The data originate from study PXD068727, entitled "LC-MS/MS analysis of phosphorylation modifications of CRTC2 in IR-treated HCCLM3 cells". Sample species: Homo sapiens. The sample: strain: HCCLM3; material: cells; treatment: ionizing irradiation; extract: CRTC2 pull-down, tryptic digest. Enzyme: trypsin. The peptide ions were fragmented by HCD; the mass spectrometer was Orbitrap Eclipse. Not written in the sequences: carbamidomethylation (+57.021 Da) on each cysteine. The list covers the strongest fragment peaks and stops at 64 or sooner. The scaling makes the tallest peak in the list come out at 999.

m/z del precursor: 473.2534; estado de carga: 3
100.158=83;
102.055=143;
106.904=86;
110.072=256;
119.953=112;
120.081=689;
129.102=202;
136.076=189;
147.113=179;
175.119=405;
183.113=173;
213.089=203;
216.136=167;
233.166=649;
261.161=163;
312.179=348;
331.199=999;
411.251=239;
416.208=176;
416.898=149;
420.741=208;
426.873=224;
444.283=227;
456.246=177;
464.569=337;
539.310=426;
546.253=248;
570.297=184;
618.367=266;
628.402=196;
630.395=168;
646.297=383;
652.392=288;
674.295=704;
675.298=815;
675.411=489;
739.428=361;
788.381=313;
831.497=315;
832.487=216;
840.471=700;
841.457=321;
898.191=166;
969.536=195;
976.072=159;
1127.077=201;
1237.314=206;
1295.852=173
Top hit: LFSTETSLQVHR (confidence 0.99)
Chemical formula: C62H100N18O20
Calculated monoisotopic mass: 1416.7361 Da
Error: +1.6 ppm
Cleavages seen: 9 of 11
Source protein: Zinc finger protein 574 (ZNF574, Q6ZN55)
Residues: 746-757
Neutral mass: 1416.738 Da
Annotation:
102.055  Imm-E
110.072  Imm-H
120.081  Imm-F
175.119  y1
233.166  a2
261.161  b2
312.179  y2
411.251  y3
420.741  y7 2+
539.310  y4
570.297  y10-H2O 2+
652.392  y5
739.428  y6
840.471  y7
969.536  y8
Further peaks fit a co-eluting peptide: RVCEEIAIIPSK [z=3] - y1 147.113, y3 331.199, b3 416.208, y4 444.283, b5 674.295